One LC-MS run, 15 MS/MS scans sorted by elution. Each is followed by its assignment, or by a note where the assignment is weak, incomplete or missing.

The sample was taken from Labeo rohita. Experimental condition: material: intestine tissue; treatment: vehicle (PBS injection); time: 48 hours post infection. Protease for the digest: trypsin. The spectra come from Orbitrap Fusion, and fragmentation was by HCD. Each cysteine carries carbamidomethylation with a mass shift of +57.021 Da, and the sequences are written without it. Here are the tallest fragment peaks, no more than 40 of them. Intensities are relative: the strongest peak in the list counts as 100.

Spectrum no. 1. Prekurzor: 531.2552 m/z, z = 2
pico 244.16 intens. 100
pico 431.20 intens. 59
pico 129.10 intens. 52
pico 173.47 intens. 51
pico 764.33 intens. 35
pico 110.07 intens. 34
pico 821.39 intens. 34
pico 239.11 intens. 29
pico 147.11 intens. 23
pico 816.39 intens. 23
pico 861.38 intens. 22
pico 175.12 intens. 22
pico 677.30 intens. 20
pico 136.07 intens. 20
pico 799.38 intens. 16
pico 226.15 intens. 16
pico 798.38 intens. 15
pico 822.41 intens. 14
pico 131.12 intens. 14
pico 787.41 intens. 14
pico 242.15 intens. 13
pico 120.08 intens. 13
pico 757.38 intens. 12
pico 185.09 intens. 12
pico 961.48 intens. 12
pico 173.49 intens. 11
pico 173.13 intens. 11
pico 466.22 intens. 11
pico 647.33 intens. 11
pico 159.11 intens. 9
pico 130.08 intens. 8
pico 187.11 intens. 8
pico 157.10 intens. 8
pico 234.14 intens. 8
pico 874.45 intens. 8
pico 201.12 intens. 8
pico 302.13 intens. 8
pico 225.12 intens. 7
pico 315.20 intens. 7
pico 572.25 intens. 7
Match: LSPSGACVDR (prob. 0.80)
Peak identities:
pico 244.16 intens. 100 (none)
pico 431.20 intens. 59 (y8^2+)
pico 129.10 intens. 52 (none)
pico 173.47 intens. 51 (none)
pico 764.33 intens. 35 (y7)
pico 110.07 intens. 34 (none)
pico 821.39 intens. 34 (none)
pico 239.11 intens. 29 (none)
pico 147.11 intens. 23 (none)
pico 816.39 intens. 23 (none)
pico 861.38 intens. 22 (y8)
pico 175.12 intens. 22 (y1)
pico 677.30 intens. 20 (y6)
pico 136.07 intens. 20 (none)
pico 799.38 intens. 16 (none)
pico 226.15 intens. 16 (none)
pico 798.38 intens. 15 (none)
pico 822.41 intens. 14 (none)
pico 131.12 intens. 14 (none)
pico 787.41 intens. 14 (none)
pico 242.15 intens. 13 (none)
pico 120.08 intens. 13 (none)
pico 757.38 intens. 12 (none)
pico 185.09 intens. 12 (none)
pico 961.48 intens. 12 (none)
pico 173.49 intens. 11 (none)
pico 173.13 intens. 11 (a2)
pico 466.22 intens. 11 (none)
pico 647.33 intens. 11 (none)
pico 159.11 intens. 9 (none)
pico 130.08 intens. 8 (none)
pico 187.11 intens. 8 (none)
pico 157.10 intens. 8 (none)
pico 234.14 intens. 8 (none)
pico 874.45 intens. 8 (none)
pico 201.12 intens. 8 (b2)
pico 302.13 intens. 8 (y5-NH3^2+)
pico 225.12 intens. 7 (none)
pico 315.20 intens. 7 (none)
pico 572.25 intens. 7 (none)

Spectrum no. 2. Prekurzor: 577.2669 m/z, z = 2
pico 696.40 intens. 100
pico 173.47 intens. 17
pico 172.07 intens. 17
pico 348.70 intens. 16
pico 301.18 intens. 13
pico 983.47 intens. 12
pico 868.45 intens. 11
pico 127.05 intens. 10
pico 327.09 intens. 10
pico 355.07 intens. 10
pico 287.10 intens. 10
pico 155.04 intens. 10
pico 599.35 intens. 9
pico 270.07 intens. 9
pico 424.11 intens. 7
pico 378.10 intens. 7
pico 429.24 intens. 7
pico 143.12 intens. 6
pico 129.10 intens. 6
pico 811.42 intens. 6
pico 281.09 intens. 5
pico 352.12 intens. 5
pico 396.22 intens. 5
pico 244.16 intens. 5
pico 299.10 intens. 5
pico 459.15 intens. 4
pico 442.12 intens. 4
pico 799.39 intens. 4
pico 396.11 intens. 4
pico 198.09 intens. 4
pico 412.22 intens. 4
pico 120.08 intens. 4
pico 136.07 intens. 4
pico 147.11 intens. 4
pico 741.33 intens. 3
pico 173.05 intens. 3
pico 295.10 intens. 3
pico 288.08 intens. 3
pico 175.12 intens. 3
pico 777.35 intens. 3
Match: no peptide assigned

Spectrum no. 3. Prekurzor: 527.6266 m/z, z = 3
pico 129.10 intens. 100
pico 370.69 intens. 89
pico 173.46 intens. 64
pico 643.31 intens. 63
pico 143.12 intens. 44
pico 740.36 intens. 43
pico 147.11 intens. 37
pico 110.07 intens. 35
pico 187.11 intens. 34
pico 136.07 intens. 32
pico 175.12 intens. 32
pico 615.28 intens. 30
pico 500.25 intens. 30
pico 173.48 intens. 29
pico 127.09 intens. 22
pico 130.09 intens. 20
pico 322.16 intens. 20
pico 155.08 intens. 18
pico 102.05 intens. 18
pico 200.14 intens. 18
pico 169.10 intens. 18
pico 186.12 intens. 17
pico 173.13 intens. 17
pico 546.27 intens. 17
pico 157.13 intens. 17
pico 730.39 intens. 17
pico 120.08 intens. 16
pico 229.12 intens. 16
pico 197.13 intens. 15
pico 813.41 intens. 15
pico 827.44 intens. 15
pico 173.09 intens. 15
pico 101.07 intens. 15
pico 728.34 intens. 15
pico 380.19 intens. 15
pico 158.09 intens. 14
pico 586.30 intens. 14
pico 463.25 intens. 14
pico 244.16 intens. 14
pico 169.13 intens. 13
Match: no peptide assigned

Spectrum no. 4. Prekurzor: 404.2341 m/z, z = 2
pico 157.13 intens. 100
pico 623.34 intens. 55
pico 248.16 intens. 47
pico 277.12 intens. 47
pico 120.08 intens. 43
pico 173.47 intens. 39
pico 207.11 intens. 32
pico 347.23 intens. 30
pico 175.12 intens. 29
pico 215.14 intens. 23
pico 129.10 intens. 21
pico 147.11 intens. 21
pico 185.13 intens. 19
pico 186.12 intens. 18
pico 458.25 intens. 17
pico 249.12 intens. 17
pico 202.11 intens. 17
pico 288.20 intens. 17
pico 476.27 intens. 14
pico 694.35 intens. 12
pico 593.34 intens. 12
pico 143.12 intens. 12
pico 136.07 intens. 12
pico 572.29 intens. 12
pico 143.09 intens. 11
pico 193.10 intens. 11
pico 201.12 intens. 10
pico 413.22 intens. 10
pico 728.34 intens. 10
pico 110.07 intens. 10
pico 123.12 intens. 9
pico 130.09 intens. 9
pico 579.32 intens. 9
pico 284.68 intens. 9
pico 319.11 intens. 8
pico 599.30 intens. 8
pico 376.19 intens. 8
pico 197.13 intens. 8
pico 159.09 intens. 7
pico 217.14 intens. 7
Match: ALFEVTK (prob. 0.90)
Precursor error: -0.2 ppm
Protein match: Desmocollin-2-like isoform X1 (ROHU_028176, A0A498MCX3)
Peak identities:
pico 157.13 intens. 100 (a2)
pico 623.34 intens. 55 (y5)
pico 248.16 intens. 47 (y2)
pico 277.12 intens. 47 (int(FE))
pico 120.08 intens. 43 (immonium F)
pico 173.47 intens. 39 (none)
pico 207.11 intens. 32 (none)
pico 347.23 intens. 30 (y3)
pico 175.12 intens. 29 (none)
pico 215.14 intens. 23 (none)
pico 129.10 intens. 21 (y1-H2O)
pico 147.11 intens. 21 (y1)
pico 185.13 intens. 19 (b2)
pico 186.12 intens. 18 (none)
pico 458.25 intens. 17 (none)
pico 249.12 intens. 17 (int(FE-CO))
pico 202.11 intens. 17 (none)
pico 288.20 intens. 17 (none)
pico 476.27 intens. 14 (y4)
pico 694.35 intens. 12 (none)
pico 593.34 intens. 12 (none)
pico 143.12 intens. 12 (none)
pico 136.07 intens. 12 (none)
pico 572.29 intens. 12 (none)
pico 143.09 intens. 11 (none)
pico 193.10 intens. 11 (none)
pico 201.12 intens. 10 (int(VT))
pico 413.22 intens. 10 (none)
pico 728.34 intens. 10 (none)
pico 110.07 intens. 10 (none)
pico 123.12 intens. 9 (none)
pico 130.09 intens. 9 (y1-NH3)
pico 579.32 intens. 9 (none)
pico 284.68 intens. 9 (none)
pico 319.11 intens. 8 (none)
pico 599.30 intens. 8 (none)
pico 376.19 intens. 8 (int(FEV))
pico 197.13 intens. 8 (none)
pico 159.09 intens. 7 (none)
pico 217.14 intens. 7 (none)

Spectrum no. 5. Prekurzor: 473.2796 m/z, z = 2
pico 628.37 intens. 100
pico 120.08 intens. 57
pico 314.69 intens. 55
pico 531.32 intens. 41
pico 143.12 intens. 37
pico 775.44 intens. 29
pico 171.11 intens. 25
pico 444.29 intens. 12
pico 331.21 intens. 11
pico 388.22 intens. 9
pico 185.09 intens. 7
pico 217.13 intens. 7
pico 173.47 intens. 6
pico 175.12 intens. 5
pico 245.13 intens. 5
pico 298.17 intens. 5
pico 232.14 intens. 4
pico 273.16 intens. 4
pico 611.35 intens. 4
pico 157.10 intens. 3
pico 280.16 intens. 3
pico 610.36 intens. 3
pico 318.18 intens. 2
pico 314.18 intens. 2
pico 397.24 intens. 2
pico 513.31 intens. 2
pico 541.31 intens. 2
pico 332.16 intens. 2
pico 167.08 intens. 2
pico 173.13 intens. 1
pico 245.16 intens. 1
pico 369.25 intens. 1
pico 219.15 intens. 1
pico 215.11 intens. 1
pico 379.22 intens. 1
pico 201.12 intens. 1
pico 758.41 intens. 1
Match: LGFSGLPVR (prob. 0.40)
Peak identities:
pico 628.37 intens. 100 (y6)
pico 120.08 intens. 57 (immonium F)
pico 314.69 intens. 55 (y6^2+)
pico 531.32 intens. 41 (none)
pico 143.12 intens. 37 (a2)
pico 775.44 intens. 29 (y7)
pico 171.11 intens. 25 (b2)
pico 444.29 intens. 12 (none)
pico 331.21 intens. 11 (none)
pico 388.22 intens. 9 (y7^2+)
pico 185.09 intens. 7 (none)
pico 217.13 intens. 7 (none)
pico 173.47 intens. 6 (none)
pico 175.12 intens. 5 (y1)
pico 245.13 intens. 5 (none)
pico 298.17 intens. 5 (none)
pico 232.14 intens. 4 (none)
pico 273.16 intens. 4 (none)
pico 611.35 intens. 4 (y6-NH3)
pico 157.10 intens. 3 (none)
pico 280.16 intens. 3 (none)
pico 610.36 intens. 3 (y6-H2O)
pico 318.18 intens. 2 (b3)
pico 314.18 intens. 2 (none)
pico 397.24 intens. 2 (none)
pico 513.31 intens. 2 (none)
pico 541.31 intens. 2 (none)
pico 332.16 intens. 2 (none)
pico 167.08 intens. 2 (none)
pico 173.13 intens. 1 (none)
pico 245.16 intens. 1 (none)
pico 369.25 intens. 1 (none)
pico 219.15 intens. 1 (none)
pico 215.11 intens. 1 (none)
pico 379.22 intens. 1 (y7-H2O^2+)
pico 201.12 intens. 1 (none)
pico 758.41 intens. 1 (y7-NH3)

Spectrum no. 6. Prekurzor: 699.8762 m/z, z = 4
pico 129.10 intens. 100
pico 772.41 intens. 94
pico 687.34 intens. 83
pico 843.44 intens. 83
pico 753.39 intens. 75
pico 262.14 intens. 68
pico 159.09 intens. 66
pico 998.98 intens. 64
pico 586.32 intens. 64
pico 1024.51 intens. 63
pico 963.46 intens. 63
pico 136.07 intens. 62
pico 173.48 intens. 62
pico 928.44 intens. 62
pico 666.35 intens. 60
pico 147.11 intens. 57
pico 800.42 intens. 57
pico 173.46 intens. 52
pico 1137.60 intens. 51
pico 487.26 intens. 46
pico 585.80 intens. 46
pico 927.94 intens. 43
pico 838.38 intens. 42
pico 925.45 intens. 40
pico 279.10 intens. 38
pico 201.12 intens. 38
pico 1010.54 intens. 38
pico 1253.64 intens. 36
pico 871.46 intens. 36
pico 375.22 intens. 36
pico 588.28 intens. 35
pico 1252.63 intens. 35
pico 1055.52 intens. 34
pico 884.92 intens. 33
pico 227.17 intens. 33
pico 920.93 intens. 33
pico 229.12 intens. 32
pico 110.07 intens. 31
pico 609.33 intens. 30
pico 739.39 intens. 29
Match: no peptide assigned

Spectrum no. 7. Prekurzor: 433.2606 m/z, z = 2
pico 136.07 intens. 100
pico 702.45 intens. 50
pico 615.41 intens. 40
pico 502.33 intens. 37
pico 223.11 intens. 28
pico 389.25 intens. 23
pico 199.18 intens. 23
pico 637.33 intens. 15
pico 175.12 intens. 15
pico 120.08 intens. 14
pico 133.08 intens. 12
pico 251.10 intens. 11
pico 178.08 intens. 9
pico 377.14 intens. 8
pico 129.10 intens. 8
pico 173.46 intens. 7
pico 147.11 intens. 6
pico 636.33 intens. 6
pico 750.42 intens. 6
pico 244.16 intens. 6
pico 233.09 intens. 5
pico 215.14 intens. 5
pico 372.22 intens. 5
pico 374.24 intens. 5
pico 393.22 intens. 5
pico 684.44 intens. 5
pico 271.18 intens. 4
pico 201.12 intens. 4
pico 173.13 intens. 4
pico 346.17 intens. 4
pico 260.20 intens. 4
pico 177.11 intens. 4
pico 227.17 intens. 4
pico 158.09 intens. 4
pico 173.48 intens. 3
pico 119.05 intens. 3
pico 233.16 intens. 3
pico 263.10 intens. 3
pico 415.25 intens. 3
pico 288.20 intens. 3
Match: YSLLTLR (prob. 0.98)
Precursor error: -0.3 ppm
Protein match: N-acetyl-D-glucosamine kinase (H4Q32_001197, A0ABQ8MJ84)
Peak identities:
pico 136.07 intens. 100 (immonium Y)
pico 702.45 intens. 50 (y6)
pico 615.41 intens. 40 (y5)
pico 502.33 intens. 37 (y4)
pico 223.11 intens. 28 (a2)
pico 389.25 intens. 23 (y3)
pico 199.18 intens. 23 (int(LL-CO))
pico 637.33 intens. 15 (none)
pico 175.12 intens. 15 (y1)
pico 120.08 intens. 14 (none)
pico 133.08 intens. 12 (none)
pico 251.10 intens. 11 (b2)
pico 178.08 intens. 9 (none)
pico 377.14 intens. 8 (none)
pico 129.10 intens. 8 (none)
pico 173.46 intens. 7 (none)
pico 147.11 intens. 6 (none)
pico 636.33 intens. 6 (none)
pico 750.42 intens. 6 (none)
pico 244.16 intens. 6 (none)
pico 233.09 intens. 5 (b2-H2O)
pico 215.14 intens. 5 (int(LT))
pico 372.22 intens. 5 (y3-NH3)
pico 374.24 intens. 5 (none)
pico 393.22 intens. 5 (none)
pico 684.44 intens. 5 (y6-H2O)
pico 271.18 intens. 4 (y2-NH3)
pico 201.12 intens. 4 (int(SL))
pico 173.13 intens. 4 (int(SL-CO))
pico 346.17 intens. 4 (b3-H2O)
pico 260.20 intens. 4 (none)
pico 177.11 intens. 4 (none)
pico 227.17 intens. 4 (int(LL))
pico 158.09 intens. 4 (y1-NH3)
pico 173.48 intens. 3 (none)
pico 119.05 intens. 3 (none)
pico 233.16 intens. 3 (none)
pico 263.10 intens. 3 (none)
pico 415.25 intens. 3 (int(SLLT))
pico 288.20 intens. 3 (y2)

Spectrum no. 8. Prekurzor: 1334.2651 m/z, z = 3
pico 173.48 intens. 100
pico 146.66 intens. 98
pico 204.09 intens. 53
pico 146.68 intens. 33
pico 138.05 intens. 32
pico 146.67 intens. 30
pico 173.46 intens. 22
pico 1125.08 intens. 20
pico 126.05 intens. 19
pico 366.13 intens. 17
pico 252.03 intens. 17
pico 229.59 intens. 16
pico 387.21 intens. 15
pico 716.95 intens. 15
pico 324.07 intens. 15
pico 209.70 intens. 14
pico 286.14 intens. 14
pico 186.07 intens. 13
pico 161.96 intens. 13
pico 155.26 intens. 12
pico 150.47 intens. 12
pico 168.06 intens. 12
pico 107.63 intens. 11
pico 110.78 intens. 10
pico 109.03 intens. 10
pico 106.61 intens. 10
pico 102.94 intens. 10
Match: unidentified

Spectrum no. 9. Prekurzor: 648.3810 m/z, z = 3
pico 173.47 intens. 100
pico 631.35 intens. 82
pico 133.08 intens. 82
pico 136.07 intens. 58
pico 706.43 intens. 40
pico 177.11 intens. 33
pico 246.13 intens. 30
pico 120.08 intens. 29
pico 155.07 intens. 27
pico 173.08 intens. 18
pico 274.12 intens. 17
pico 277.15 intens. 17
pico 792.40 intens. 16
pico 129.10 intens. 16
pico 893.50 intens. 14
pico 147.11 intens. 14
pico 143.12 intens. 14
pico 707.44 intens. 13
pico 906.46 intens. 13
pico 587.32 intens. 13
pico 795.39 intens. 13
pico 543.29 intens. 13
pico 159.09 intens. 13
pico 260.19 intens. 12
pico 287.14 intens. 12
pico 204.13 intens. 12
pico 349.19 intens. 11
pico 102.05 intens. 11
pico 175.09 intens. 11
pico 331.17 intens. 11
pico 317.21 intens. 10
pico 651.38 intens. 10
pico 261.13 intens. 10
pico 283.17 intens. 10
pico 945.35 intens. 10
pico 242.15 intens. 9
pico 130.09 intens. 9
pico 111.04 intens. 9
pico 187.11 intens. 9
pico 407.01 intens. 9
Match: not identified

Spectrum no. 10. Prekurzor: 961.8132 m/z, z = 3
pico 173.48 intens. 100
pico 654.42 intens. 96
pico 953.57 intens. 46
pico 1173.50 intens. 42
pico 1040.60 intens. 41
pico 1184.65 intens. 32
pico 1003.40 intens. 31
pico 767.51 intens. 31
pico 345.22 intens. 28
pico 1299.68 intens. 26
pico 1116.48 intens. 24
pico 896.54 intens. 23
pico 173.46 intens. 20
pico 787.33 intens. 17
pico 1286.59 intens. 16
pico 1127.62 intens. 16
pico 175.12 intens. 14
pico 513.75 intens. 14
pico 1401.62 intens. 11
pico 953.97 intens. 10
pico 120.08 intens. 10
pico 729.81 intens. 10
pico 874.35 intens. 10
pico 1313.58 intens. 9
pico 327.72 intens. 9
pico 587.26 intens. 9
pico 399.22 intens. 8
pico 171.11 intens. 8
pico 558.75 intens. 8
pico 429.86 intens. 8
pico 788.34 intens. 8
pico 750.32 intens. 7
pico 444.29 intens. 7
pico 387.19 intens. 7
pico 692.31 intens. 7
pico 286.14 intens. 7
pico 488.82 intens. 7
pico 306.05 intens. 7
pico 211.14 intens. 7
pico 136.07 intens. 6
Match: not identified

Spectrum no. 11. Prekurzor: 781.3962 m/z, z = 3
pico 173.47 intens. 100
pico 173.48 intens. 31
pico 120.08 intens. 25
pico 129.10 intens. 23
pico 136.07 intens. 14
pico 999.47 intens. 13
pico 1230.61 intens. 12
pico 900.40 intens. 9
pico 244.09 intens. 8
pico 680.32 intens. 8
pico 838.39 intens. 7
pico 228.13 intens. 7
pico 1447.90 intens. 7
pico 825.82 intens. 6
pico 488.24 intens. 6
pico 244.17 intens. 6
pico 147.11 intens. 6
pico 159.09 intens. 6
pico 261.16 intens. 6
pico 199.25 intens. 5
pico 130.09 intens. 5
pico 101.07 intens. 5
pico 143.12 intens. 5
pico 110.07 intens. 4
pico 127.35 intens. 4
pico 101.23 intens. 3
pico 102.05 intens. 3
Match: TPTANDTAQVINETTALLDEPK (prob. 0.90)
Precursor error: +0.8 ppm
Protein match: protein-tyrosine-phosphatase (H4Q32_000307, A0ABQ8LJF7)
Peak identities:
pico 173.47 intens. 100 (none)
pico 173.48 intens. 31 (none)
pico 120.08 intens. 25 (none)
pico 129.10 intens. 23 (y1-H2O)
pico 136.07 intens. 14 (none)
pico 999.47 intens. 13 (b10)
pico 1230.61 intens. 12 (y11)
pico 900.40 intens. 9 (b9)
pico 244.09 intens. 8 (none)
pico 680.32 intens. 8 (none)
pico 838.39 intens. 7 (none)
pico 228.13 intens. 7 (none)
pico 1447.90 intens. 7 (none)
pico 825.82 intens. 6 (none)
pico 488.24 intens. 6 (y4)
pico 244.17 intens. 6 (y2)
pico 147.11 intens. 6 (y1)
pico 159.09 intens. 6 (none)
pico 261.16 intens. 6 (none)
pico 199.25 intens. 5 (none)
pico 130.09 intens. 5 (y1-NH3)
pico 101.07 intens. 5 (immonium Q)
pico 143.12 intens. 5 (none)
pico 110.07 intens. 4 (none)
pico 127.35 intens. 4 (none)
pico 101.23 intens. 3 (none)
pico 102.05 intens. 3 (immonium E)

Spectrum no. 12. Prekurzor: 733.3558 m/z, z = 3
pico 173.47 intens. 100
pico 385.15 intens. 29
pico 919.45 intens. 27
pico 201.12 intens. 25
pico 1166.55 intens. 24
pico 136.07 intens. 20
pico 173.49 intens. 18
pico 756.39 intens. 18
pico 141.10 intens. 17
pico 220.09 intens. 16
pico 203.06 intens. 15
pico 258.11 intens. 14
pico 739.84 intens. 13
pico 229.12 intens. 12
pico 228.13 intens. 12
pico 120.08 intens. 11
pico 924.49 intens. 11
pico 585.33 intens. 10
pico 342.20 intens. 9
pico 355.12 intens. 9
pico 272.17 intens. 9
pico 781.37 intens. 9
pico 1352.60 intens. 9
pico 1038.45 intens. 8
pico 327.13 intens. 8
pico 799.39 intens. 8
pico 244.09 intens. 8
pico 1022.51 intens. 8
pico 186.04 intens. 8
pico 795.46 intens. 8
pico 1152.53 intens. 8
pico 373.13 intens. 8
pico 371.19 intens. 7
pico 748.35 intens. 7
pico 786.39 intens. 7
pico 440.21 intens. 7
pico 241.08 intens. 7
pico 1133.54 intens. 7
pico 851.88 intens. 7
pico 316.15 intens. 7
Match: no peptide assigned

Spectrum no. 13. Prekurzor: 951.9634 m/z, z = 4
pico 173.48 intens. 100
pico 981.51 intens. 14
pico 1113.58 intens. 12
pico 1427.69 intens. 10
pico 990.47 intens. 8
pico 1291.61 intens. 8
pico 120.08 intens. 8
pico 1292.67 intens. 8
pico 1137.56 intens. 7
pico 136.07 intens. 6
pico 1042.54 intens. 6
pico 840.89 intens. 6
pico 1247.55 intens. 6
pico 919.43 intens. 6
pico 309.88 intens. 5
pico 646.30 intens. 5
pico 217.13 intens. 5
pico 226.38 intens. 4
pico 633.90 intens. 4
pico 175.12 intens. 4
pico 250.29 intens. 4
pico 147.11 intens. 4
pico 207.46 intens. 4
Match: not identified

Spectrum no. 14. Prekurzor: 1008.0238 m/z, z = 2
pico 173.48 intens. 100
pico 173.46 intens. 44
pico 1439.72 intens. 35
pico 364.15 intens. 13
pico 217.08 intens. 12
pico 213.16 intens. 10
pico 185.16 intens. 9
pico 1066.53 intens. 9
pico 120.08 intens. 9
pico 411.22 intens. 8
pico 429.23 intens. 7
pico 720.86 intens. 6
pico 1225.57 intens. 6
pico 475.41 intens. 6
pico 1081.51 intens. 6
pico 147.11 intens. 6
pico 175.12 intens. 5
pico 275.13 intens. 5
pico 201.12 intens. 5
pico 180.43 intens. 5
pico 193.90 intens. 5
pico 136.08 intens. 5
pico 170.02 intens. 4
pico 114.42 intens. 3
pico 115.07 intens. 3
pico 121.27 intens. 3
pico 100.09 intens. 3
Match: LVSEFPYIESEVQYAIK (prob. 0.90)
Precursor error: +1.6 ppm
Peak identities:
pico 173.48 intens. 100 (none)
pico 173.46 intens. 44 (none)
pico 1439.72 intens. 35 (y12)
pico 364.15 intens. 13 (int(SEF))
pico 217.08 intens. 12 (none)
pico 213.16 intens. 10 (b2)
pico 185.16 intens. 9 (a2)
pico 1066.53 intens. 9 (y9)
pico 120.08 intens. 9 (immonium F)
pico 411.22 intens. 8 (b4-H2O)
pico 429.23 intens. 7 (b4)
pico 720.86 intens. 6 (none)
pico 1225.57 intens. 6 (none)
pico 475.41 intens. 6 (none)
pico 1081.51 intens. 6 (none)
pico 147.11 intens. 6 (y1)
pico 175.12 intens. 5 (none)
pico 275.13 intens. 5 (none)
pico 201.12 intens. 5 (none)
pico 180.43 intens. 5 (none)
pico 193.90 intens. 5 (none)
pico 136.08 intens. 5 (immonium Y)
pico 170.02 intens. 4 (none)
pico 114.42 intens. 3 (none)
pico 115.07 intens. 3 (none)
pico 121.27 intens. 3 (none)
pico 100.09 intens. 3 (none)

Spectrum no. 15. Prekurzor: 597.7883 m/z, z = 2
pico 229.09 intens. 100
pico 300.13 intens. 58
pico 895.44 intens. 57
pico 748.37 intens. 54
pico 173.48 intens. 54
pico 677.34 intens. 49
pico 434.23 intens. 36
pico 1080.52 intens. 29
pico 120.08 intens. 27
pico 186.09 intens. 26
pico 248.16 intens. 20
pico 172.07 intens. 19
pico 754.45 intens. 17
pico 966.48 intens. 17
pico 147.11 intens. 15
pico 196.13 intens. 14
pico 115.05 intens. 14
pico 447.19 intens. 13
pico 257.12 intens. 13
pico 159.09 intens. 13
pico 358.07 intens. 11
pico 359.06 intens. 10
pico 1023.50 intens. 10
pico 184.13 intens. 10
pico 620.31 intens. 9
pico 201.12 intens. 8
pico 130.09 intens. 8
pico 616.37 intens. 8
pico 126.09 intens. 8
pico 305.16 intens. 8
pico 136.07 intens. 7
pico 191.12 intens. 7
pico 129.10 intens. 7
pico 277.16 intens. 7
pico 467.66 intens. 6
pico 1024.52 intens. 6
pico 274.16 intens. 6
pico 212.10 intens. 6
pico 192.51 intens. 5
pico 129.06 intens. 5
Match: NGQQVTDGFTK (prob. 0.55)
Peak identities:
pico 229.09 intens. 100 (none)
pico 300.13 intens. 58 (b3)
pico 895.44 intens. 57 (y8)
pico 748.37 intens. 54 (none)
pico 173.48 intens. 54 (none)
pico 677.34 intens. 49 (none)
pico 434.23 intens. 36 (y4-H2O)
pico 1080.52 intens. 29 (y10)
pico 120.08 intens. 27 (immonium F)
pico 186.09 intens. 26 (none)
pico 248.16 intens. 20 (y2)
pico 172.07 intens. 19 (b2)
pico 754.45 intens. 17 (none)
pico 966.48 intens. 17 (none)
pico 147.11 intens. 15 (y1)
pico 196.13 intens. 14 (none)
pico 115.05 intens. 14 (none)
pico 447.19 intens. 13 (none)
pico 257.12 intens. 13 (none)
pico 159.09 intens. 13 (none)
pico 358.07 intens. 11 (none)
pico 359.06 intens. 10 (none)
pico 1023.50 intens. 10 (y9)
pico 184.13 intens. 10 (none)
pico 620.31 intens. 9 (none)
pico 201.12 intens. 8 (none)
pico 130.09 intens. 8 (y1-NH3)
pico 616.37 intens. 8 (none)
pico 126.09 intens. 8 (none)
pico 305.16 intens. 8 (none)
pico 136.07 intens. 7 (none)
pico 191.12 intens. 7 (none)
pico 129.10 intens. 7 (y1-H2O)
pico 277.16 intens. 7 (none)
pico 467.66 intens. 6 (none)
pico 1024.52 intens. 6 (none)
pico 274.16 intens. 6 (none)
pico 212.10 intens. 6 (none)
pico 192.51 intens. 5 (none)
pico 129.06 intens. 5 (none)